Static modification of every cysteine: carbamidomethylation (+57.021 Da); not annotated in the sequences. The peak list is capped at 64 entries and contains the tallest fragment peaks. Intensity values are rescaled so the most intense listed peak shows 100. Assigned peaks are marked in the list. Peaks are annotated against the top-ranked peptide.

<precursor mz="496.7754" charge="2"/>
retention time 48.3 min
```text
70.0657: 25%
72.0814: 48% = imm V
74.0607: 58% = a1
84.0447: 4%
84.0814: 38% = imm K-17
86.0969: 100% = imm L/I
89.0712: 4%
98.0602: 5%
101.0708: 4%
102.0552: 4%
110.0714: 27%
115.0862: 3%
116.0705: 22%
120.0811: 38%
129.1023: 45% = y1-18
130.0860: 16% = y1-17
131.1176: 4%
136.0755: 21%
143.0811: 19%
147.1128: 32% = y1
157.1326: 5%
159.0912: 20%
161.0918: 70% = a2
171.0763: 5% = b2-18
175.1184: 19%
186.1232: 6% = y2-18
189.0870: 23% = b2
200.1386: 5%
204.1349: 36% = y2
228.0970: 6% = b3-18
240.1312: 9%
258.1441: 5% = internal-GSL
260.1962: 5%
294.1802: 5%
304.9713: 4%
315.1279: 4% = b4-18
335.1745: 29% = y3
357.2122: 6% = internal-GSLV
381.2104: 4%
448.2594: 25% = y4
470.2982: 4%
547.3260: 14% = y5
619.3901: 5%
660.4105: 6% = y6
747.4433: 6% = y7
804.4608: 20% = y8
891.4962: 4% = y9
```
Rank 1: TSGSLVLMGK
Confidence: 99%
Chemical formula: C42H77N11O14S
Theoretical neutral mass: 991.5372 Da
Precursor mass error: -1.0 ppm
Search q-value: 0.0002
Neutral mass: 991.536 Da
Order not shown by the fragments: none

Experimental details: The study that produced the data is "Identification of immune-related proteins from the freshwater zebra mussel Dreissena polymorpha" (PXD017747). Organism: Dreissena polymorpha. The study looks for immune proteins of the zebra mussel Dreissena polymorpha by exposing pooled hemolymph ex vivo for 4 h to the protozoan Cryptosporidium parvum or to RNA poly I:C (a virus mimic), against unexposed controls. Hemocytes and plasma were analysed separately by label-free shotgun proteomics, with five replicates per condition and compartment. Enzyme used for proteolysis: trypsin. The instrument in this experiment was Q Exactive HF.